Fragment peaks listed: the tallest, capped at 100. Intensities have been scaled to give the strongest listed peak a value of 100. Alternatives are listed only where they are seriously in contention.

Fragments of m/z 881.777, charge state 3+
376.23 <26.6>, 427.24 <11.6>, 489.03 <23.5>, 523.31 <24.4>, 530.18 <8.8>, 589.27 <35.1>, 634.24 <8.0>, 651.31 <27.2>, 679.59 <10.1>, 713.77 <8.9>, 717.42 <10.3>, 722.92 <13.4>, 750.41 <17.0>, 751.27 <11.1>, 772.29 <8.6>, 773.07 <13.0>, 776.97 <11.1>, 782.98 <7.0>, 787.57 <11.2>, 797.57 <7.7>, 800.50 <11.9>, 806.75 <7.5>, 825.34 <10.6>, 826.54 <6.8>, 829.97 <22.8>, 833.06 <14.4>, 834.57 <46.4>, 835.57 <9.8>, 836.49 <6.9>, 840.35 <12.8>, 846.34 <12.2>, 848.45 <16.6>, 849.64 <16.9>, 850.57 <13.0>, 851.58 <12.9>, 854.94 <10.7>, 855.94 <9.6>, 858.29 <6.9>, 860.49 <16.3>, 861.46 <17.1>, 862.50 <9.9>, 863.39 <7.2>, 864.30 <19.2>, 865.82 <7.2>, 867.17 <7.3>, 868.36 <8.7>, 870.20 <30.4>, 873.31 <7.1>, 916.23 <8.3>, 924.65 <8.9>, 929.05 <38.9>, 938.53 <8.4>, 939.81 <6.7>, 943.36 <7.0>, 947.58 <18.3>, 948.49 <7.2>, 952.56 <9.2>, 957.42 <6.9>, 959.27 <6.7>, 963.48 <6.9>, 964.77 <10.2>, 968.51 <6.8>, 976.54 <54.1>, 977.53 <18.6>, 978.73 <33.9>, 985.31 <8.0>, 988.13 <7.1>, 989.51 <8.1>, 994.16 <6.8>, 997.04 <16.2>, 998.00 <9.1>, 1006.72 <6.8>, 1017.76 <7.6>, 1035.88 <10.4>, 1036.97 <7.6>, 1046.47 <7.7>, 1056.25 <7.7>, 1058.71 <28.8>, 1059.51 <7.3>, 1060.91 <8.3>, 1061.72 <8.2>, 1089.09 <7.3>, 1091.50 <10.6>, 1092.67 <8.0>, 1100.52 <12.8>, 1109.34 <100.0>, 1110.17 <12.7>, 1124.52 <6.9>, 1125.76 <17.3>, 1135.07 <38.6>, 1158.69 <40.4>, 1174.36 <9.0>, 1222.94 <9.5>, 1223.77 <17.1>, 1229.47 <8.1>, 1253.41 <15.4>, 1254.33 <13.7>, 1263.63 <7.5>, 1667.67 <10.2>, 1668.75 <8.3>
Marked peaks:
mz,ion
376.23,y1
523.31,y2
651.31,y3
750.41,y4
976.54,y6
1091.50,y7
722.92,y10^2
772.29,y11^2
829.97,y12^2
929.05,y14^2
978.73,y15^2
1058.71,y16^2
1109.34,y17^2
1158.69,y18^2
1222.94,y19^2
427.24,b4
1100.52,b10
776.97,b14^2
1667.67,b15
834.57,b15^2
947.58,b17^2
997.04,b18^2
1060.91,b19^2
861.46,y5-H2O
868.36,b8-H2O
825.34,b15-H2O^2
938.53,b17-H2O^2
988.13,b18-H2O^2
862.50,y5-H2O+i
977.53,y6+i
1092.67,y7+i
1668.75,b15+i
Proposed sequence: TPEVTC[Carbamidomethyl]VVVDVSHEDPEVQFK[TMT6plex] (near certain)
Modifications: carbamidomethylation on C6 and a TMT 6/10/11-plex tag on K21 | Monoisotopic mass: 2642.3101 Da | Cleavages seen: 15 of 20 | Observed mass: 2642.309 Da

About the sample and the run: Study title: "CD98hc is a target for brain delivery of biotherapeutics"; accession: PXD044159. The sample comes from Homo sapiens. The protease used was trypsin. These are CID spectra acquired on Orbitrap Fusion. MS2 resolution: low (0.5 m/z tolerance).